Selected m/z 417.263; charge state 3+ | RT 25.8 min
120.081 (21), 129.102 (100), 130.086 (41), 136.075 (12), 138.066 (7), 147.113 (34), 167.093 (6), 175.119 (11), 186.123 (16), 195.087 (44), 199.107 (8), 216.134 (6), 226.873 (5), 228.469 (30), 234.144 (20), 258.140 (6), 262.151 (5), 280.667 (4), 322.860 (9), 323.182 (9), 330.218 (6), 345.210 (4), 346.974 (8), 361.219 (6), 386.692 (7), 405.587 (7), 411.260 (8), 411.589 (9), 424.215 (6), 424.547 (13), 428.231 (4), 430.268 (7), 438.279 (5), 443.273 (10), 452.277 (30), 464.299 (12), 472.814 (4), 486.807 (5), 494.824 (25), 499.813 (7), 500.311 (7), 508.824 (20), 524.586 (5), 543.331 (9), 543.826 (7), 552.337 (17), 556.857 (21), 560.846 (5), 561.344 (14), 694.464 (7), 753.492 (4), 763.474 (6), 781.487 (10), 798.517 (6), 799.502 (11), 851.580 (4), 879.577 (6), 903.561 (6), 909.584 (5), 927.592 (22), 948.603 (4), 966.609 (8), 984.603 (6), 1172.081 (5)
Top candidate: HGKPIRITLSK, very high
Formula: C56H100N18O14 | Intensity explained: 61% | Cleavages seen: 7 of 10 | Protein: Polypyrimidine tract-binding protein 1 (PTBP1, P26599)
Peak identities: y1-H2O = 129.102 | y1-NH3 = 130.086 | y1 = 147.113 | a2 = 167.093 | int(GK) = 186.123 | b2 = 195.087 | y2-H2O = 216.134 | y2 = 234.144 | b3 = 323.182 | b6^2 = 345.210 | precursor-H2O^3 = 411.260 | precursor-NH3^3 = 411.589 | y4-H2O = 430.268 | b8-H2O^2 = 443.273 | b8^2 = 452.277 | y8^2 = 464.299 | b9-H2O^2 = 499.813 | b9-NH3^2 = 500.311 | b9^2 = 508.824 | b10-H2O^2 = 543.331 | b10-NH3^2 = 543.826 | b10^2 = 552.337 | y10^2 = 556.857 | b8 = 903.561 | y8-H2O = 909.584 | y8 = 927.592

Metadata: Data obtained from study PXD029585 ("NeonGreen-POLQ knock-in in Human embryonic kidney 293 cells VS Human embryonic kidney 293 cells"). Sample origin: Homo sapiens. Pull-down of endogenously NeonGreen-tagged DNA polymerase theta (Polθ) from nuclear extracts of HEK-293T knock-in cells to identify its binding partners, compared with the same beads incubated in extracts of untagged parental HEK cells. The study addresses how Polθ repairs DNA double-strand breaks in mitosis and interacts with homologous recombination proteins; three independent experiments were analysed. Digestion: trypsin. Spectra were acquired by HCD fragmentation; the instrument was Orbitrap Exploris 480.